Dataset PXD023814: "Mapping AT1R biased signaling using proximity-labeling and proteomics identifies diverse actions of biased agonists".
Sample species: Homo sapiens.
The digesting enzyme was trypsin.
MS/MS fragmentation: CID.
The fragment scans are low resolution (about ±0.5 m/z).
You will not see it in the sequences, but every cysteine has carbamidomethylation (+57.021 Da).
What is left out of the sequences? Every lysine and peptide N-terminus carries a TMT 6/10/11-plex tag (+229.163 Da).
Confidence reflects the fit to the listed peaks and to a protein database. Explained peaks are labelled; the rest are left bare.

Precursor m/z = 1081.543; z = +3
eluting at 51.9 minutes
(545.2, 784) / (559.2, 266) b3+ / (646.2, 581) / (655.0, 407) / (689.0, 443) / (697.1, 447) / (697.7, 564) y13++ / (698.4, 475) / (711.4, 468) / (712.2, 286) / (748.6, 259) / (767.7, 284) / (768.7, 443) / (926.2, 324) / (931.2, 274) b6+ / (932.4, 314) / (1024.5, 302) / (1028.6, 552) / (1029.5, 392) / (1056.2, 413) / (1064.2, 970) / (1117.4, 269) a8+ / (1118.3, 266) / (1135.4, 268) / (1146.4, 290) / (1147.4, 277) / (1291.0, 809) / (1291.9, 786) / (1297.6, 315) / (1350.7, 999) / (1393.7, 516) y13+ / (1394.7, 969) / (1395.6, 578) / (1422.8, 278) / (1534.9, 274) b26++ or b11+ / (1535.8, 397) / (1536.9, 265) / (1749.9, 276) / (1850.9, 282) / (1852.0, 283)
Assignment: DVDWGEVDYLIVDTPPGTSDEHLSVVR - 60%; or something unlisted - 40%
Measured neutral mass: 3241.607 Da